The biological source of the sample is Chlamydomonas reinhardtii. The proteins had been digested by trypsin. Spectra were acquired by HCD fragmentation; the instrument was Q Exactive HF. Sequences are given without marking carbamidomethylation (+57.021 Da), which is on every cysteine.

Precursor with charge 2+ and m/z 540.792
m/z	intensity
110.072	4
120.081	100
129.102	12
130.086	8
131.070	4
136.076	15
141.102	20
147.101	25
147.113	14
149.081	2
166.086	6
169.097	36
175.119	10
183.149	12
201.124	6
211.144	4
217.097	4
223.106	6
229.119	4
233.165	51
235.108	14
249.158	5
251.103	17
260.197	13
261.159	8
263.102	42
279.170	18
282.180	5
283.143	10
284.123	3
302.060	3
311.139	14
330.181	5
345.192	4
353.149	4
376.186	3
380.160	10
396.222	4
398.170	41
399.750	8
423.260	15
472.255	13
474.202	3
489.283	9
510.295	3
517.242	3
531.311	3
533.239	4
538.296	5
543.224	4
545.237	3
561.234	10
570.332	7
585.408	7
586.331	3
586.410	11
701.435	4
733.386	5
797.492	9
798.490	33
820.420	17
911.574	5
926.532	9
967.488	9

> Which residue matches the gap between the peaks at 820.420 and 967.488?
Subtraction gives 147.068, which matches the residue mass of phenylalanine (F) (147.068).

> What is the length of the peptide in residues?
Its length is 8 residues.

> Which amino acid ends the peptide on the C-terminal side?
Lysine, K.

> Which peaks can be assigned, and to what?
m/z 147.113: y1 +K
m/z 260.197: y2 +I
m/z 423.260: y3 +Y
m/z 570.332: y4 +F
m/z 733.386: y5 +Y
m/z 820.420: y6 +S
m/z 967.488: y7 +F
m/z 261.159: b2 +IF
m/z 129.102: y1-H2O
m/z 130.086: y1-NH3
m/z 330.181: b3-H2O
m/z 233.165: a2
m/z 380.160: internal-FSY-H2O
m/z 398.170: internal-FSY
m/z 474.202: internal-YFY
m/z 545.237: internal-FSYF
m/z 561.234: internal-SYFY
m/z 120.081: imm. F
m/z 136.076: imm. Y

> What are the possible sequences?
IFSYFYIK, 99%

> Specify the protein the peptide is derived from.
Polycystin cation channel PKD1/PKD2 domain-containing protein (CHLRE_17g715300v5, A0A2K3CPX6), residues 1127 to 1134; number of other genes with the same peptide: 1.

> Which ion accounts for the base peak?
Peak at m/z 120.081, assigned imm. F: the immonium ion of phenylalanine.

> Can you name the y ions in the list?
y1, y2, y3, y4, y5, y6 and y7.

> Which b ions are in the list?
b2.